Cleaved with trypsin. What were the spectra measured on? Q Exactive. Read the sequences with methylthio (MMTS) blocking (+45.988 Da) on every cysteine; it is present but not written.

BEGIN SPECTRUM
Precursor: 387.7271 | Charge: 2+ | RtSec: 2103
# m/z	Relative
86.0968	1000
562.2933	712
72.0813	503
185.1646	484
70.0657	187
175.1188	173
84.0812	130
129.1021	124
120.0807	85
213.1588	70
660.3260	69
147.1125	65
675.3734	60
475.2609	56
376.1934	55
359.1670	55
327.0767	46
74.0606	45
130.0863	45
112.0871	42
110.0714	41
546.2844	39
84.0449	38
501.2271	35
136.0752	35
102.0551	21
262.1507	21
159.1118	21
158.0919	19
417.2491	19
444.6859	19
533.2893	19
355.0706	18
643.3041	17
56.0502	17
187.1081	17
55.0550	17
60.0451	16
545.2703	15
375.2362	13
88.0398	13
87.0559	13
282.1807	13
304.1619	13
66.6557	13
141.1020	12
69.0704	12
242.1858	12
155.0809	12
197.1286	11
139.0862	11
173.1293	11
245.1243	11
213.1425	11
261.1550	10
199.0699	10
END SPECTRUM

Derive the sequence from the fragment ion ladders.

The uncharged mass of the precursor at m/z 387.7271 (2+) is 773.440 Da.

The y ladder begins at 19.018 (water plus a proton) and is read from the C-terminus:
y1 175.1188: +156.1010 = R
y2 262.1507: +87.0319 = S
y3 376.1934: +114.0427 = N
y4 475.2609: +99.0675 = V
y5 562.2933: +87.0324 = S
y6 675.3734: +113.0801 = L/I
Beyond the last y ion, up to the whole peptide (MH+): 99.07 = V

Peptide: VISVNSR | calculated mass: 773.440 Da. These steps cannot tell L from I.

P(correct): 99%
Labelled peaks:
* 60.05 = immonium S
* 72.08 = immonium V
* 86.10 = immonium L/I
* 87.06 = immonium N
* 112.09 = immonium R-NH3
* 158.09 = y1-NH3
* 159.11 = internal SV-CO
* 175.12 = y1
* 185.16 = a2
* 187.11 = internal SV
* 213.16 = b2
* 245.12 = y2-NH3
* 262.15 = y2
* 282.18 = b3-H2O
* 359.17 = y3-NH3
* 376.19 = y3
* 475.26 = y4
* 545.27 = y5-NH3
* 562.29 = y5
* 675.37 = y6